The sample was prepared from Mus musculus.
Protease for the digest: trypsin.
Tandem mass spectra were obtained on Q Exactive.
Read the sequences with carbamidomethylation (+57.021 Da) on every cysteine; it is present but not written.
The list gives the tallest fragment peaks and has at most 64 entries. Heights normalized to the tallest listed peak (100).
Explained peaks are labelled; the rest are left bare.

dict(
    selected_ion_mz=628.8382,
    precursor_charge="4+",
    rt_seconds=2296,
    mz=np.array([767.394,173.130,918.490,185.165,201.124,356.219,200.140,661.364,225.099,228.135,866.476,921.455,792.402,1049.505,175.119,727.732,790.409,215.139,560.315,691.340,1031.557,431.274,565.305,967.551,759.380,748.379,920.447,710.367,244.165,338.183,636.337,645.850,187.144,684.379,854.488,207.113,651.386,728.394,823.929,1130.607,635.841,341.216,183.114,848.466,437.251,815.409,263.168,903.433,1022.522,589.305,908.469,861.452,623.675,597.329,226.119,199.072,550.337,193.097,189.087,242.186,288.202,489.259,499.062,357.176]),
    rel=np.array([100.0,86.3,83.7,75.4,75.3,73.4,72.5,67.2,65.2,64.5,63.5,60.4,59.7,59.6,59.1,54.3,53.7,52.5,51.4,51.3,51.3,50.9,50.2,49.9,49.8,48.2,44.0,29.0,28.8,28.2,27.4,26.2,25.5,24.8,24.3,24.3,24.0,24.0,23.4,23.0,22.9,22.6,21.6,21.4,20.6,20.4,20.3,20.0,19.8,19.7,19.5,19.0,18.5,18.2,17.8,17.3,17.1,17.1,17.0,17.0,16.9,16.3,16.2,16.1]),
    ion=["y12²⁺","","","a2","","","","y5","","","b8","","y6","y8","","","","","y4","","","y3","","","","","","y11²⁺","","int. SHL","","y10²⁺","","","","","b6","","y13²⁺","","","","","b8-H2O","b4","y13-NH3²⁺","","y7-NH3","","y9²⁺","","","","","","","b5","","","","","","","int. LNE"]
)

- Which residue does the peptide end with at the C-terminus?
  Lysine, K.

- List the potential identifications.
  LVSHLTSQLNELKEQMTEQRK (99%)

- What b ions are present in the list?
  b4, b5, b6 and b8.

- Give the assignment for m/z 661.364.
  Peak at m/z 661.364, assigned y5: the last 5 residues (TEQRK), charge 1+.

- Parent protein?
  Inositol 1,4,5-trisphosphate-gated calcium channel ITPR3 (Itpr3, P70227), residues 2634 to 2654.

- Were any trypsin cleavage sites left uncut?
  Yes; the enzyme missed 2, after K13 and R20.